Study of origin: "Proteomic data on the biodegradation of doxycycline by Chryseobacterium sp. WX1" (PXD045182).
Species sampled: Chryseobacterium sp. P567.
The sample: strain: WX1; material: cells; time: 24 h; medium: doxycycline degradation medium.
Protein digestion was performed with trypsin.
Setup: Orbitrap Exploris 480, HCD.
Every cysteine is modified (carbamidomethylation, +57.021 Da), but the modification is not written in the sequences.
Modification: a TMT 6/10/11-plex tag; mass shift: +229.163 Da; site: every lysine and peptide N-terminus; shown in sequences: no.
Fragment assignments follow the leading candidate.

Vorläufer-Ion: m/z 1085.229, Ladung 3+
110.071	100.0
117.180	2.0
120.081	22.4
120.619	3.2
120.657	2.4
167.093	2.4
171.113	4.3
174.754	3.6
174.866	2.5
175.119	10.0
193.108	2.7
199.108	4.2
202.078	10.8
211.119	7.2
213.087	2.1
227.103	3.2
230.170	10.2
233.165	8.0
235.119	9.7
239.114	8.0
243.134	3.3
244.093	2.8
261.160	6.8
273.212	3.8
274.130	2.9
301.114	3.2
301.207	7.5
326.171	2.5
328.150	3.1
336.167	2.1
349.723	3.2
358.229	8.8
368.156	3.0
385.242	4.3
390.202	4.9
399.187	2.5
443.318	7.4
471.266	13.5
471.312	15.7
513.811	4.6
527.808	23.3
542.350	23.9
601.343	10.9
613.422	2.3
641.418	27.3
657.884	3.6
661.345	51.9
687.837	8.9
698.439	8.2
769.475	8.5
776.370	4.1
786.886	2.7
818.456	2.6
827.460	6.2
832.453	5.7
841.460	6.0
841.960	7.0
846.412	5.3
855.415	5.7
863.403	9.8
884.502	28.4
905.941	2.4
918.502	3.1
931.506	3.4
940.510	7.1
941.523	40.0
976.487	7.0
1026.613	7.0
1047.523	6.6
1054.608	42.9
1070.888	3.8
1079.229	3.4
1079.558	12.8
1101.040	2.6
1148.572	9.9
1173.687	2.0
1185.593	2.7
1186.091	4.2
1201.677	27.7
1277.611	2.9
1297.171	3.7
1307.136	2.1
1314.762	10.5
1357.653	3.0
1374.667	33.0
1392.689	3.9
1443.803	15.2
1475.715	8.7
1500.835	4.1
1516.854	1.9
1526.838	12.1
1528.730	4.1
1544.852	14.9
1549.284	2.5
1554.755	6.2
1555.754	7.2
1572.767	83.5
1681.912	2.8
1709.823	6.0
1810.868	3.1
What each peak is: 175.119 (y(1)) | 661.345 (y(6)) | 776.370 (y(7)) | 863.403 (y(8)) | 976.487 (y(9)) | 1047.523 (y(10)) | 1148.572 (y(11)) | 1277.611 (y(12)) | 1374.667 (y(13)) | 687.837 (y(13)^2) | 1475.715 (y(14)) | 1572.767 (y(15)) | 786.886 (y(15)^2) | 1709.823 (y(16)) | 855.415 (y(16)^2) | 1810.868 (y(17)) | 905.941 (y(17)^2) | 1185.593 (y(22)^2) | 1307.136 (y(25)^2) | 301.207 (b(1)) | 358.229 (b(2)) | 471.312 (b(3)) | 542.350 (b(4)) | 641.418 (b(5)) | 698.439 (b(6)) | 769.475 (b(7)) | 884.502 (b(8)) | 941.523 (b(9)) | 1054.608 (b(10)) | 1201.677 (b(11)) | 1314.762 (b(12)) | 1443.803 (b(13)) | 1544.852 (b(14)) | 1681.912 (b(15)) | 841.460 (b(15)^2) | 940.510 (b(17)^2) | 1297.171 (b(24)^2) | 1554.755 (y(15)-H2O) | 1555.754 (y(15)-NH3) | 846.412 (y(16)-H2O^2) | 1526.838 (b(14)-H2O) | 832.453 (b(15)-H2O^2) | 931.506 (b(17)-H2O^2) | 273.212 (a(1)) | 443.318 (a(3)) | 613.422 (a(5)) | 1026.613 (a(10)) | 1173.687 (a(11)) | 1516.854 (a(14)) | 1079.229 (parent-H2O^3) | 1079.558 (parent-NH3^3) | 171.113 (internal-GI) | 199.108 (internal-PT) | 211.119 (internal-TH-CO) | 227.103 (internal-PE) | 233.165 (internal-LF-CO) | 235.119 (internal-HP) | 239.114 (internal-TH) | 243.134 (internal-IE) | 244.093 (internal-GAD) | 261.160 (internal-LF) | 301.114 (internal-GADG) | 328.150 (internal-TPE) | 336.167 (internal-THP) | 368.156 (internal-ETH) | 390.202 (internal-FIE) | 399.187 (internal-PETA) | 110.071 (immonium H) | 120.081 (immonium F) | 230.170 (cleaved tag) | 841.960 (b(15)^2 iso1) | 1186.091 (y(22)^2 iso1)
Putative peptide: AGIAVGADGLFIETHPTPETALSDGANMLR [50%]; or AGIAVGADGIFIETHPTPETALSDGANMLR [50%]
The sequence fits with Ile and with Leu.
Measured neutral mass: 3252.665 Da